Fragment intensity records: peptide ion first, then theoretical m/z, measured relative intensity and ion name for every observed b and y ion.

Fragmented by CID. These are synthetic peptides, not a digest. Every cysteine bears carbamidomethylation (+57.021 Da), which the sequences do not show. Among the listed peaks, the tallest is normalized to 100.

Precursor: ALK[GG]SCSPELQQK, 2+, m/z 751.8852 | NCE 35
275.171 6 y2
403.230 10 y3
427.266 59 b3
514.298 11 b4
516.314 14 y4
614.803 3 b10^2+
645.357 3 y5
659.825 80 y10^2+
674.329 13 b5
678.832 3 b11^2+
716.367 10 y11^2+
742.409 81 y6
761.361 9 b6
829.441 29 y7
858.414 2 b7
987.456 12 b8
989.472 29 y8
1076.504 100 y9
1100.541 18 b9
1228.599 19 b10
1318.642 2 y10
1356.658 5 b11

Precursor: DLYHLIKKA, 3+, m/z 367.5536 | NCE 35
229.118 5 b2
286.710 1 y5^2+
346.245 2 y3
355.240 3 y6^2+
392.182 4 b3
436.771 100 y7^2+
493.313 2 y8^2+
506.303 3 b8^2+
572.413 2 y5

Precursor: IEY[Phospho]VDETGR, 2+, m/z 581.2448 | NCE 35
175.119 10 y1
232.140 7 y2
243.134 23 b2
289.132 1 y5^2+
333.188 21 y3
338.667 4 y6^2+
460.181 4 y7^2+
462.231 27 y4
486.164 45 b3
524.703 19 y8^2+
577.258 8 y5
676.326 31 y6
700.259 8 b5
829.302 7 b6
919.356 100 y7
930.349 4 b7
987.371 11 b8
1048.398 11 y8

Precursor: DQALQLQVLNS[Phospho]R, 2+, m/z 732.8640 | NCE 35
244.093 35 b2
315.130 48 b3
342.117 16 y2
398.689 4 y6^2+
428.214 37 b4
455.231 7 y7^2+
456.160 30 y3
519.261 20 y8^2+
556.273 28 b5
569.244 70 y4
575.803 18 y9^2+
611.321 32 y10^2+
668.313 100 y5
669.357 86 b6
675.350 79 y11^2+
796.371 9 y6
797.415 31 b7
896.484 50 b8
909.455 64 y7
1009.568 41 b9
1037.514 31 y8
1123.611 12 b10
1150.598 25 y9
1221.635 14 y10
1290.609 2 b11

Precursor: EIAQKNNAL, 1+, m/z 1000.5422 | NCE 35
314.171 2 b3
431.225 2 y4
442.230 14 b4
559.320 46 y5
570.325 15 b5
684.367 26 b6
687.378 33 y6
758.416 73 y7
798.410 36 b7
869.448 100 b8
871.500 13 y8

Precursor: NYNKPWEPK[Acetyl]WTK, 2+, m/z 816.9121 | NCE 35
278.114 7 b2
392.156 6 b3
434.240 5 y3
466.717 2 b7^2+
508.764 1 y7^2+
520.251 2 b4
557.290 7 y8^2+
600.296 3 b9^2+
604.345 5 y4
621.338 10 y9^2+
678.359 9 y10^2+
693.336 3 b10^2+
701.398 30 y5
743.859 3 b11^2+
759.891 13 y11^2+
803.383 3 b6
830.441 3 y6
932.426 12 b7
1016.520 4 y7
1113.573 100 y8
1199.584 7 b9
1241.668 6 y9
1355.711 2 y10
1385.664 5 b10
1486.711 2 b11

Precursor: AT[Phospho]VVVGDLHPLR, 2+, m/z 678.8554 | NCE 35
253.058 23 b2
288.203 3 y2
352.127 3 b3
385.256 90 y3
404.227 2 y7^2+
451.195 13 b4
453.761 22 y8^2+
503.296 20 y9^2+
522.315 51 y4
535.258 2 b10^2+
550.264 5 b5
552.830 52 y10^2+
607.285 3 b6
635.399 53 y5
643.337 6 y11^2+
722.312 5 b7
750.426 18 y6
807.447 100 y7
835.396 2 b8
906.516 72 y8
972.455 24 b9
1005.584 24 y9
1069.508 2 b10
1104.652 1 y10
1182.592 3 b11

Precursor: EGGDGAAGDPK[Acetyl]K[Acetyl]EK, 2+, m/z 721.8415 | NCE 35
359.120 3 b4
446.261 20 y3
487.178 4 b6
542.785 3 y10^2+
558.215 6 b7
600.299 3 y11^2+
615.237 2 b8
616.366 2 y4
628.810 6 y12^2+
657.320 2 y13^2+
713.419 100 y5
730.264 7 b9
828.446 12 y6
885.468 52 y7
956.505 36 y8
997.422 9 b11
1027.542 4 y9
1084.563 10 y10

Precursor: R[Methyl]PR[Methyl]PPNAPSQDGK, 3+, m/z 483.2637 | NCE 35
204.134 13 y2
268.177 1 b2
316.156 1 y6^2+
319.161 2 y3
373.725 2 b6^2+
409.243 5 b7^2+
501.286 3 b9^2+
565.315 6 b10^2+
622.828 100 b11^2+
631.305 4 y6
651.339 14 b12^2+

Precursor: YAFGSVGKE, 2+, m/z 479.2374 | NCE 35
148.060 5 y1
235.108 44 b2
276.155 3 y2
333.177 13 y3
362.187 13 y7^2+
382.176 10 b3
405.711 3 b8^2+
432.245 8 y4
439.198 4 b4
519.277 9 y5
526.230 3 b5
576.299 40 y6
625.298 7 b6
682.320 3 b7
723.367 100 y7
794.404 7 y8
810.414 16 b8

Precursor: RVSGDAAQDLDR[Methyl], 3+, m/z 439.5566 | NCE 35
189.135 4 y1
256.177 2 b2
266.640 3 y4^2+
293.651 10 b6^2+
304.162 17 y2
329.169 100 b7^2+
330.669 67 y5^2+
343.209 1 b3
366.188 13 y6^2+
393.199 73 b8^2+
400.230 1 b4
401.706 4 y7^2+
417.246 35 y3
450.712 31 b9^2+
507.254 20 b10^2+
515.257 9 b5
532.273 97 y4
564.768 3 b11^2+
586.294 53 b6
657.331 46 b7
660.331 48 y5
731.368 2 y6
785.390 1 b8
900.417 2 b9

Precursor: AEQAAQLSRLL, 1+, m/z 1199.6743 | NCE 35
400.183 3 b4
401.287 3 y3
471.220 5 b5
488.319 4 y4
599.278 9 b6
601.403 3 y5
712.362 12 b7
729.462 3 y6
799.394 7 b8
800.499 4 y7
871.536 5 y8
955.496 45 b9
999.595 100 y9
1068.580 26 b10
1128.637 2 y10

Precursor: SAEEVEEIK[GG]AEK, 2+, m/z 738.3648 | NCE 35
276.155 4 y2
288.119 8 b3
347.193 15 y3
416.232 3 y6^2+
417.162 17 b4
516.230 24 b5
530.288 4 y8^2+
565.272 2 b9^2+
589.330 86 y4
594.809 12 y9^2+
600.791 5 b10^2+
645.273 16 b6
659.330 36 y10^2+
665.312 11 b11^2+
694.849 9 y11^2+
702.414 58 y5
774.315 23 b7
831.457 38 y6
887.399 36 b8
960.500 100 y7
1059.568 24 y8
1129.537 11 b9
1188.611 14 y9
1200.574 2 b10
1317.653 3 y10
1329.617 13 b11

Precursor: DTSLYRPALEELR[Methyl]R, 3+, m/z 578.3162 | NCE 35
175.119 17 y1
217.082 17 b2
229.664 50 y3^2+
294.185 42 y4^2+
499.293 42 y8^2+
658.875 50 y10^2+
715.417 25 y11^2+
736.362 17 b6
758.933 83 y12^2+
779.915 100 b13^2+
1146.579 25 b10
1275.622 33 b11